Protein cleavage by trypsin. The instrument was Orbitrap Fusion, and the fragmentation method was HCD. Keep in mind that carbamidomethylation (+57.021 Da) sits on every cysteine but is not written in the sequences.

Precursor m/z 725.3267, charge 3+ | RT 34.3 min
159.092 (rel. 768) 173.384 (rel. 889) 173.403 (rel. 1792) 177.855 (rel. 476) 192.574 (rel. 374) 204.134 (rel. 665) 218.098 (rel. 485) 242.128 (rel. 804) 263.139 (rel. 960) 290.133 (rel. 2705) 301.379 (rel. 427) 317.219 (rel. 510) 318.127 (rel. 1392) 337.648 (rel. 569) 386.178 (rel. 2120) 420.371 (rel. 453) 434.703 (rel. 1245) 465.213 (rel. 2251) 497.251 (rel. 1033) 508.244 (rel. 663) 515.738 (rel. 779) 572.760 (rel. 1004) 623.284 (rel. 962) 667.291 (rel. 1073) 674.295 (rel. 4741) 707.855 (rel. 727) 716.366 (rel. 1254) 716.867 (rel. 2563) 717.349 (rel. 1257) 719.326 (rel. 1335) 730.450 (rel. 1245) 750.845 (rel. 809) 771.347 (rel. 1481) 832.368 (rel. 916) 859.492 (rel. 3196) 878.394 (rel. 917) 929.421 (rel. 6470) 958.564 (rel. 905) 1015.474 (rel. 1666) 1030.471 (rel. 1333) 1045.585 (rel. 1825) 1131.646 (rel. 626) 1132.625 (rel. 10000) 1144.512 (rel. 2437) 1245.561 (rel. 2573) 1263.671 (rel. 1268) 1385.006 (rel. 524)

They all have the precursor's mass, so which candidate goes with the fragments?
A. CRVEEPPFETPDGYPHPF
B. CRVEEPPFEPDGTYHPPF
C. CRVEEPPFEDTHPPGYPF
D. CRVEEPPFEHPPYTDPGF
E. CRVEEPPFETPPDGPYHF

Answer: A (CRVEEPPFETPDGYPHPF).

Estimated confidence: 0.99
Assigned peaks: 263.139 is y2, 497.251 is y4, 717.349 is y6, 832.368 is y7, 929.421 is y8, 465.213 is y8^2+, 1030.471 is y9, 515.738 is y9^2+, 750.845 is y13^2+, 674.295 is b5, 337.648 is b5^2+, 771.347 is b6, 386.178 is b6^2+, 434.703 is b7^2+, 1015.474 is b8, 508.244 is b8^2+, 1144.512 is b9, 572.760 is b9^2+, 1245.561 is b10, 623.284 is b10^2+, 719.326 is p-H2O^3+